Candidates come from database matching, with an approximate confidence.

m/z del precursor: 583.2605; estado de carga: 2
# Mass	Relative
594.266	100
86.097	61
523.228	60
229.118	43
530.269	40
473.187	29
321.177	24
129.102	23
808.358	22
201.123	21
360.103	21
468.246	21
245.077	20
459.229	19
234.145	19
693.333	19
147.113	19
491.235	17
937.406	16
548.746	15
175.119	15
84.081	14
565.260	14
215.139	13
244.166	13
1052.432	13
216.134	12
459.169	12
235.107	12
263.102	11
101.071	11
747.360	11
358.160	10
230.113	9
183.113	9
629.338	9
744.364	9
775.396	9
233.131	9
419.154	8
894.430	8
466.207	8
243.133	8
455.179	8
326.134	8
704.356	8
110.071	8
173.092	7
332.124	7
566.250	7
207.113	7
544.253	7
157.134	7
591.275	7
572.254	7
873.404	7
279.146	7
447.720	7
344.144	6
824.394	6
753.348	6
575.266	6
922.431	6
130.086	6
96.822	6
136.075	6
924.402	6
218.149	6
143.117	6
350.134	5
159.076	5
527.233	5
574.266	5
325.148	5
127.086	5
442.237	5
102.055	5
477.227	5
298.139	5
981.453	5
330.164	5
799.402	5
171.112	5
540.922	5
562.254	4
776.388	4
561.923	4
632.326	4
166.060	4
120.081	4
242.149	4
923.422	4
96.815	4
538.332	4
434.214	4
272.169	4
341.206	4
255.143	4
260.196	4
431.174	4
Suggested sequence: LDEDVAGGM[Oxidation]SR
P(correct): 0.99
Modifications: oxidation on M9 | Theoretical neutral mass: 1164.5081 Da | Intensity explained: 49% | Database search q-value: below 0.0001 | Precursor neutral mass: 1164.506 Da | Residues the ladder does not order: G8-S10
Labelled peaks:
86.097  imm L/I
102.055  imm E
175.119  y1
201.123  a2
229.118  b2
326.134  int. EDV-H2O
330.164  a3
344.144  int. EDV
358.160  b3
360.103  int. DED
455.179  b4-H2O
459.169  int. DEDV
459.229  y5-CH4SO
466.207  y4
473.187  b4
523.228  y5
530.269  y6-CH4SO
572.254  b5
594.266  y6
629.338  y7-CH4SO
693.333  y7
744.364  y8-CH4SO
808.358  y8
873.404  y9-CH4SO
937.406  y9
1052.432  y10

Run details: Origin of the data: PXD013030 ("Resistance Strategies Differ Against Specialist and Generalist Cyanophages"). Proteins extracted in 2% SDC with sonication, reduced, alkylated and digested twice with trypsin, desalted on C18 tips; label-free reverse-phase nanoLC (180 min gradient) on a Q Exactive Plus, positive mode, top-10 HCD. The sample: organism: Synechococcus; treatment: uninfected. The digest was prepared with trypsin. Fragment ions were generated by HCD.